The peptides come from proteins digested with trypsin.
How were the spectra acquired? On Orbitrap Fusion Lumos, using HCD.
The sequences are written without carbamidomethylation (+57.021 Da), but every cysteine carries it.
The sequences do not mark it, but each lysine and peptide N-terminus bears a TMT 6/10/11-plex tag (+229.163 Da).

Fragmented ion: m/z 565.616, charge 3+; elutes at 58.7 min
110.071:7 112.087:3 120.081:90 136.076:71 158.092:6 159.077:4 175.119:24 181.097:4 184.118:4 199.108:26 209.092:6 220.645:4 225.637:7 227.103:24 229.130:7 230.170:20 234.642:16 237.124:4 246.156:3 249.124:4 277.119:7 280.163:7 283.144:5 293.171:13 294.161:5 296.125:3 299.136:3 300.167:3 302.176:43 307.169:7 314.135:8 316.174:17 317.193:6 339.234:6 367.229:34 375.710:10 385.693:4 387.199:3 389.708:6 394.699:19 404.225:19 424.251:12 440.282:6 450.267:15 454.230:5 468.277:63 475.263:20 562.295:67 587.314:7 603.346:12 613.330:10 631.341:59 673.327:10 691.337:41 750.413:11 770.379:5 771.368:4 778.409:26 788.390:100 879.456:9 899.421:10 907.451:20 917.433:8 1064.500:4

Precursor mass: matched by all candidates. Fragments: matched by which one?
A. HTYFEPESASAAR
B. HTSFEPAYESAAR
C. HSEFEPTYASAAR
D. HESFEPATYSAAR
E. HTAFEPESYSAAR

The peptide is HTYFEPESASAAR (A).

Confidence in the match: very strong, 99%
Peaks accounted for:
y8 788.390
Imm-F 120.081
Imm-Y 136.076
y6 562.295
b2 468.277
b3 631.341
y7 691.337
b1 367.229
b4 778.409
int(EP-CO) 199.108
y1 175.119
int(EP) 227.103
b5 907.451
y5 475.263
intact tag 230.170
y8 2+ 394.699
y4 404.225
b3 2+ 316.174
b2 2+ 234.642
b2-H2O 450.267
a3 603.346
a4 750.413
y7-H2O 673.327
b3-H2O 613.330
y9-H2O 899.421
a5 879.456
int(PES) 314.135
y9 917.433
y2-NH3 229.130
int(FE) 277.119
Imm-H 110.071
b3-H2O 2+ 307.169
b2-H2O 2+ 225.637
y3 317.193
a1 339.234
b4 2+ 389.708
y1-NH3 158.092
int(EP-H2O) 209.092
a2 440.282
y8-H2O 770.379
b5 2+ 454.230
y8-NH3 771.368
int(SA) 159.077
y10 1064.500
y8-H2O 2+ 385.693
int(FE-CO) 249.124
b1 2+ 184.118
y2 246.156
int(PES-H2O) 296.125
y4-NH3 387.199
Imm-R-NH3 112.087
y3-NH3 300.167